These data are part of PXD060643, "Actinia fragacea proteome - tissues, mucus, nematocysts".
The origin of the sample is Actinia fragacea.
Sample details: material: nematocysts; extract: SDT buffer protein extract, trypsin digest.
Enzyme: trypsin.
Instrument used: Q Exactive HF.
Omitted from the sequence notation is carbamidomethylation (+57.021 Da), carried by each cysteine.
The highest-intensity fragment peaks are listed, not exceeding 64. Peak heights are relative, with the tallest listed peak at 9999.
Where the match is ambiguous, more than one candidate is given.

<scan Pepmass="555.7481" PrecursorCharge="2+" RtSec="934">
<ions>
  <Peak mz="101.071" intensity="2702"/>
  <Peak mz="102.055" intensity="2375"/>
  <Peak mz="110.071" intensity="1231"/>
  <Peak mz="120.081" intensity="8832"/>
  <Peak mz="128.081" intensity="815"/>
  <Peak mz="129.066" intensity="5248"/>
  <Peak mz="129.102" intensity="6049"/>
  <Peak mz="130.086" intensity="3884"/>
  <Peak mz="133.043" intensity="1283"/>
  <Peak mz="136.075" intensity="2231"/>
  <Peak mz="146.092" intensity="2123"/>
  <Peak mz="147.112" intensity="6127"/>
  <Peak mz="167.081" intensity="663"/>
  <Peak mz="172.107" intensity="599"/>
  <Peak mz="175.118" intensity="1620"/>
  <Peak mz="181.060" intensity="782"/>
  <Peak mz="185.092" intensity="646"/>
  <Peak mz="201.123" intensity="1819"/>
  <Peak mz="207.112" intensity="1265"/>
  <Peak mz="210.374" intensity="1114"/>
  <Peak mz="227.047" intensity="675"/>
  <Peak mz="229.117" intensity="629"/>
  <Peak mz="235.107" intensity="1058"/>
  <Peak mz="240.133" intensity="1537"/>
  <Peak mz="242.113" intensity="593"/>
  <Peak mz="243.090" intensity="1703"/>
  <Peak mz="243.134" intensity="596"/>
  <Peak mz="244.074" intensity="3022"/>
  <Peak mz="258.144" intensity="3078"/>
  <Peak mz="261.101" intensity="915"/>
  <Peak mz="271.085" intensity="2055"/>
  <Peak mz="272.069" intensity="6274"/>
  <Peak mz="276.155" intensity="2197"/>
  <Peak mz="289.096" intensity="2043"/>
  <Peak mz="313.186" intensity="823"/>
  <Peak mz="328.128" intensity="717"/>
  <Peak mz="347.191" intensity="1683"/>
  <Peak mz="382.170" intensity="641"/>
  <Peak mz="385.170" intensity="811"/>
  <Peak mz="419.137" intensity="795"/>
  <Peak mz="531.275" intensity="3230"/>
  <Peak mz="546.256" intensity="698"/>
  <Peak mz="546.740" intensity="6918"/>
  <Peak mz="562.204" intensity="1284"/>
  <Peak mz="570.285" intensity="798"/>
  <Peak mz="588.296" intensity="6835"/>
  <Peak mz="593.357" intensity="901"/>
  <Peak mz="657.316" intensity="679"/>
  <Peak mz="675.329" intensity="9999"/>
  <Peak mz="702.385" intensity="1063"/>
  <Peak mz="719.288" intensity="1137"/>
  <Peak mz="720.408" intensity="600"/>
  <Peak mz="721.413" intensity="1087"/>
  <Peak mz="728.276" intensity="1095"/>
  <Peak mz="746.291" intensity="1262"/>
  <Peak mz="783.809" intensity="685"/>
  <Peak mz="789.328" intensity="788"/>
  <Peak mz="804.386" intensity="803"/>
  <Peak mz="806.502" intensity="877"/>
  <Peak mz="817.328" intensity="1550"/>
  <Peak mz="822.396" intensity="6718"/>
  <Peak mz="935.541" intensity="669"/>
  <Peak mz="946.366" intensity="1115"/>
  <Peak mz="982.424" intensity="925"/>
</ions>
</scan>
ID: QCFSGPSAEK (confident)
Theoretical neutral mass: 1109.4812 Da | Matched intensity: 72% | Source protein: Uncharacterized protein LOC116308716 (LOC116308716, A0A6P8JFB5) | Position in protein: 82-91 | Observed mass: 1109.482 Da | Order not shown by the fragments: P6-S7
Annotated peaks:
147.11 y1
276.16 y2
347.19 y3
531.28 y5
588.30 y6
675.33 y7
822.40 y8
982.42 y9
289.10 b2
129.10 y1-H2O
130.09 y1-NH3
258.14 y2-H2O
570.29 y6-H2O
657.32 y7-H2O
804.39 y8-H2O
271.09 b2-H2O
272.07 b2-NH3
419.14 b3-NH3
562.20 b5-H2O
746.29 b7-H2O
817.33 b8-H2O
946.37 b9-H2O
101.07 a1
261.10 a2
546.74 prec-H2O++
167.08 int(PS-H2O)
185.09 int(PS)
207.11 int(FS-CO)
235.11 int(FS)
242.11 int(SGP)
385.17 int(PSAE)
102.06 imm E
120.08 imm F
133.04 imm C(cam)